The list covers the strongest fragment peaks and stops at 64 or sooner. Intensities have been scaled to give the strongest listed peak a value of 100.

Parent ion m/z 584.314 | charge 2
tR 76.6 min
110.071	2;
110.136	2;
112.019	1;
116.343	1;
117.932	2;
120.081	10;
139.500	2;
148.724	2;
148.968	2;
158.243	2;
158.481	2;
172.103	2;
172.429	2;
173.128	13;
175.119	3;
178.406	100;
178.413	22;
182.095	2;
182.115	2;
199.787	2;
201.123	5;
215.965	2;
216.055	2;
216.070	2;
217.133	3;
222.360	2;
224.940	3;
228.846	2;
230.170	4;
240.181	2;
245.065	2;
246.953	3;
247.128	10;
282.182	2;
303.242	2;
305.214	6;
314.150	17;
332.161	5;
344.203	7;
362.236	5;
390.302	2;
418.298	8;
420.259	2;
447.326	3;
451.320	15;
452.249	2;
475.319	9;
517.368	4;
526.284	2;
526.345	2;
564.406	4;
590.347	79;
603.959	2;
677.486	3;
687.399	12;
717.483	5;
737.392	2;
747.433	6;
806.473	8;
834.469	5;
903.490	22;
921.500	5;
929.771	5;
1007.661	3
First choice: [TMTpro]-GIDPFSLD
Est. probability: 99%
Bonds covered: 6 of 7; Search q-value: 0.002; Neutral mass: 1166.613 Da; Order taken from the database: L7-D8
What each peak is:
F immonium: 120.081
y2: 247.128
intact tag: 305.214
internal PFS-H2O: 314.150
internal PFS: 332.161
b1: 362.236
a2: 447.326
b2: 475.319
b3: 590.347
b4: 687.399
a5: 806.473
b5: 834.469
b6-H2O: 903.490
b6: 921.500

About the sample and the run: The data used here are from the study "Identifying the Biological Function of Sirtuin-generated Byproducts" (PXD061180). The specimen is from Homo sapiens. The sample: strain: HCT116; material: cell lysate; extract: soluble fraction after 48-58 °C heat gradient; multiplexed treatments: water control, O-acetyl-ADP-ribose, ADP-ribose, nicotinamide, NAD, AMP (1 mM each). Enzyme: trypsin. Precursors were fragmented using HCD; instrument: Orbitrap Fusion Lumos.